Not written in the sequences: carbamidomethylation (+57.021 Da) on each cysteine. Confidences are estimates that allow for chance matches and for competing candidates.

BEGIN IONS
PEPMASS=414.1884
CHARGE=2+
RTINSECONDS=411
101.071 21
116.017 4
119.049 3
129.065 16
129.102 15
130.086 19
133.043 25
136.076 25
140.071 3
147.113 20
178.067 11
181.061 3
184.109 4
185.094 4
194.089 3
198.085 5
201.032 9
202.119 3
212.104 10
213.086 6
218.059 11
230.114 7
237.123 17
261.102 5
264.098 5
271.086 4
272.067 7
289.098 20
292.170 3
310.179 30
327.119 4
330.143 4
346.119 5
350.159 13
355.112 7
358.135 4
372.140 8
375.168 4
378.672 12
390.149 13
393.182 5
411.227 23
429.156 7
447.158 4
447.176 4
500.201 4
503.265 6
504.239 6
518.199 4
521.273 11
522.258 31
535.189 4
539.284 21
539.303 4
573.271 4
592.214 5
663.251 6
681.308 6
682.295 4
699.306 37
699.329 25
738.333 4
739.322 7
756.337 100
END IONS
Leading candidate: AGCQTYK
How sure: firm
Lower-ranked matches: none
Modifications: only the fixed ones
Molecular formula: C34H54N10O12S
Bond coverage: 6 of 6
Residues the ladder does not order: none
What each peak is:
* 756.337 = y6
* 699.306 = y5
* 522.258 = y4-NH3
* 310.179 = y2
* 133.043 = immonium C(cam)
* 136.076 = immonium Y
* 411.227 = y3
* 101.071 = a2
* 539.284 = y4
* 289.098 = b3
* 147.113 = y1
* 130.086 = y1-NH3
* 129.065 = b2
* 129.102 = y1-H2O
* 350.159 = y5++
* 378.672 = y6++
* 521.273 = y4-H2O
* 218.059 = internal GC
* 212.104 = internal QT-H2O
* 230.114 = internal QT
* 739.322 = y6-NH3
* 681.308 = y5-H2O
* 663.251 = b6-H2O
* 261.102 = a3
* 346.119 = internal GCQ
* 738.333 = y6-H2O
* 682.295 = y5-NH3
* 500.201 = b5-H2O
* 518.199 = b5
* 271.086 = b3-H2O
* 202.119 = internal QT-CO

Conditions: Experimental condition: organism: Mycobacterium bovis BCG; medium: Sauton medium; extract: SDS-PAGE gel band, in-gel trypsin digest. The protease used was trypsin. The instrument in this experiment was TripleTOF 5600.